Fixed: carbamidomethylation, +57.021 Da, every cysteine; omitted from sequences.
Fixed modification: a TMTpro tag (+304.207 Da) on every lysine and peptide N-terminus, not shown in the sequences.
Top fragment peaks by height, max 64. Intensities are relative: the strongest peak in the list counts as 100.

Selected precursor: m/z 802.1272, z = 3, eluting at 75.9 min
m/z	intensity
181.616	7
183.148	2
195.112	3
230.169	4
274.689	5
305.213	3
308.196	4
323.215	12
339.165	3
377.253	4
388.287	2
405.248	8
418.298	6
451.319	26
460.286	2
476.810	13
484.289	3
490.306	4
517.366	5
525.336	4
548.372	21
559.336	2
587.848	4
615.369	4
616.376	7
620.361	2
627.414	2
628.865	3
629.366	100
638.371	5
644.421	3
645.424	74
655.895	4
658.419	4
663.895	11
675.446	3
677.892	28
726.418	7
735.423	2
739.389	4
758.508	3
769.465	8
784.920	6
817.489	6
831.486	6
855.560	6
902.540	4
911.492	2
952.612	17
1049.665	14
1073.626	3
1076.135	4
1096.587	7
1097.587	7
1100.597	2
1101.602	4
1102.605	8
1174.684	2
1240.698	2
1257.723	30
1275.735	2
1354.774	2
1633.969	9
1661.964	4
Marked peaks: 451.319 y1 +K, 548.372 y2 +P, 274.689 y2++, 645.424 y3 +P, 323.215 y3++, 758.508 y4 +L, 855.560 y5 +P, 952.612 y6 +P, 476.810 y6++, 1049.665 y7 +P, 525.336 y7++, 418.298 b1 +L, 675.446 b3 +TR, 460.286 b5++ +PF, 559.336 b7++ +PT, 1174.684 b8 +G, 587.848 b8++, 627.414 y3-H2O, 658.419 b3-NH3, 902.540 b5-NH3, 1257.723 b9-H3PO4, 629.366 b9-H3PO4++, 1354.774 b10-H3PO4, 677.892 b10-H3PO4++, 726.418 b11-H3PO4++, 1661.964 b13-H3PO4, 831.486 b13-H3PO4++, 769.465 p-H3PO4+++, 195.112 internal PP, 308.196 internal PPL, 405.248 internal PPPL, 305.213 intact tag
Possible peptides:
1. LTRPFPTGT[+79.9663]PPPLPPK | 99%
Modifications: phosphorylation on T9
Elemental formula: C98[13C]14H181N22[15N]4O29P
Theoretical neutral mass: 2403.3576 Da
Bonds covered: 12 of 15
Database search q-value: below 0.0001
Source protein: SH3-containing GRB2-like protein 3-interacting protein 1 (SGIP1, Q9BQI5)
Location: 239-254

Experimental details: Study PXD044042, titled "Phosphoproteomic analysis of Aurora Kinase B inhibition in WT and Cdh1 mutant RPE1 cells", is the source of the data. Sample organism: Homo sapiens. Sample conditions: strain: RPE1; material: cells; tmt mix: wild type and Cdh1 mutant, barasertib and untreated. Peptides were produced with trypsin as the protease. Mass spectrometer Orbitrap Eclipse, fragmentation HCD.